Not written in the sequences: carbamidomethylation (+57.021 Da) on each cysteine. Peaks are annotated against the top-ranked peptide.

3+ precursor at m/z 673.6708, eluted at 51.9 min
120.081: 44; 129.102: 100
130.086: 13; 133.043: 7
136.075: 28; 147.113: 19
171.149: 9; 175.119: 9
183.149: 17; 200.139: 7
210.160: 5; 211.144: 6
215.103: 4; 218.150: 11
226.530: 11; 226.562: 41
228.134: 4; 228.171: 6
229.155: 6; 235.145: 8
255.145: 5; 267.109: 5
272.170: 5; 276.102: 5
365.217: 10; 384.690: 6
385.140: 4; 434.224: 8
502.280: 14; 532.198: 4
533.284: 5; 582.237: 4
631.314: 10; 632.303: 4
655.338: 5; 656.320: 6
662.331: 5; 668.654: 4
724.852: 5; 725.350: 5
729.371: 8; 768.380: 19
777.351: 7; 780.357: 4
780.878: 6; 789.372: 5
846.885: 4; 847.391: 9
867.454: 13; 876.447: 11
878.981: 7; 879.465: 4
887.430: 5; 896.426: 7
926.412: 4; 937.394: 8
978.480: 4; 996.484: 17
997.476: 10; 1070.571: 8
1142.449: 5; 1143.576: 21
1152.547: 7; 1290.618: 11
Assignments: 147.11 y1 +K | 218.15 y2 +A | 365.22 y3 +F | 502.28 y4 +H | 631.31 y5 +E | 768.38 y6 +H | 384.69 y6 2+ | 867.45 y7 +V | 434.22 y7 2+ | 996.48 y8 +E | 1143.58 y9 +F | 1290.62 y10 +F | 724.85 y12 2+ +GT | 789.37 y13 2+ +E | 846.89 y14 2+ +D | 896.43 y15 2+ +V | 228.17 b2 +KV | 729.37 b7 | 876.45 b8 +F | 1152.55 b10 +FE | 129.10 y1-H2O | 130.09 y1-NH3 | 200.14 y2-H2O | 978.48 y8-H2O | 780.36 y13-H2O 2+ | 887.43 y15-H2O 2+ | 210.16 b2-H2O | 211.14 b2-NH3 | 215.10 int. VD | 267.11 int. HE | 120.08 imm(F) | 725.35 y12 2+ 13C
Peptide call: KVVDEGTFFEVHEHFAK
Assignment confidence: 99%
Not ruled out: none
Theoretical neutral mass: 2017.9898 Da; Precursor error: +0.4 ppm; Matched intensity: 61%; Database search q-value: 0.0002; Protein's organism: Fervidobacterium changbaicum; Precursor neutral mass: 2017.991 Da

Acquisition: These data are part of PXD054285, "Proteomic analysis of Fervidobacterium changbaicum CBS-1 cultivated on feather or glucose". The sample material stems from Fervidobacterium changbaicum. Recorded for this sample: strain: CBS-1; genome: CP026721. Proteins were proteolysed with trypsin. These spectra were measured on Orbitrap Exploris 480.